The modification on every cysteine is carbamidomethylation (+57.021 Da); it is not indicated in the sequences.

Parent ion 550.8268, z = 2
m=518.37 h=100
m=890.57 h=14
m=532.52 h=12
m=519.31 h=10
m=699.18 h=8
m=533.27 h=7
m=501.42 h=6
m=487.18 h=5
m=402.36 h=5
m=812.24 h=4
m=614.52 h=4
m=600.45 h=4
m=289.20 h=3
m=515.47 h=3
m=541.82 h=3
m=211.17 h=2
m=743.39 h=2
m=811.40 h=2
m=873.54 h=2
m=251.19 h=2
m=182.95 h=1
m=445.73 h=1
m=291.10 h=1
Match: [Delta:H(2)C(2)]-AIFEIVLNR 0.80
Precursor neutral mass: 1099.639 Da
Peak assignments: 211.17 is b2, 289.20 is y2, 402.36 is y3, 487.18 is b4, 501.42 is y4, 541.82 is precursor-H2O++, 600.45 is b5, 614.52 is y5, 699.18 is b6, 890.57 is y7

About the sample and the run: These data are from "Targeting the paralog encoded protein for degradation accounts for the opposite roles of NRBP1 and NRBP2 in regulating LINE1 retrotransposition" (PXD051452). Organism: Homo sapiens. Conditions of this sample: strain: MCF-7; material: cells; extract: immunoprecipitate, in-gel trypsin digest. For digestion, trypsin was used. Fragment masses are of low resolution, good to about 0.5 m/z.